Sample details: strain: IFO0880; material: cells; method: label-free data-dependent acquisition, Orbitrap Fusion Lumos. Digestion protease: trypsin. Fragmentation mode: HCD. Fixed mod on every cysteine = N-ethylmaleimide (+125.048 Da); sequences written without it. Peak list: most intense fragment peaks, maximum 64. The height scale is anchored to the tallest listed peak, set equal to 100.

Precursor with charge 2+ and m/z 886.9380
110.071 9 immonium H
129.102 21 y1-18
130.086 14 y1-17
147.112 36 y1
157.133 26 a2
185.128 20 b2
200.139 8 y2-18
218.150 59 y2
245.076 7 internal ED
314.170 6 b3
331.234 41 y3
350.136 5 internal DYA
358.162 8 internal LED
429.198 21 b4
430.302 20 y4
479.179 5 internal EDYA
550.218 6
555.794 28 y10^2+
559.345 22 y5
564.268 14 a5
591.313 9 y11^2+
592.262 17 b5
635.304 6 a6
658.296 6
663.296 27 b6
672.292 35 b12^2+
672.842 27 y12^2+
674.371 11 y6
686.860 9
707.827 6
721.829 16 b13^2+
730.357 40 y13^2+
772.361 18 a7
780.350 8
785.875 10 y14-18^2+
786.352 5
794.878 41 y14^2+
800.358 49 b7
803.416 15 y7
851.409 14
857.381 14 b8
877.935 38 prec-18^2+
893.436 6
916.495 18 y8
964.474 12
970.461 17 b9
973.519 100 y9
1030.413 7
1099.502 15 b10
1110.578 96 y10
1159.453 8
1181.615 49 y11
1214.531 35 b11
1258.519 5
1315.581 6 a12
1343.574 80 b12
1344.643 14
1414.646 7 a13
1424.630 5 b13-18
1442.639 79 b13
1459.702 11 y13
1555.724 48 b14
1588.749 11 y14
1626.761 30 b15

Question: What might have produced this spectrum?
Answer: ALEDYAHGLEDEVLAK
How sure: very strong

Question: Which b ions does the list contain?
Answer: b2, b3, b4, b5, b6, b7, b8, b9, b10, b11, b12, b13, b14 and b15.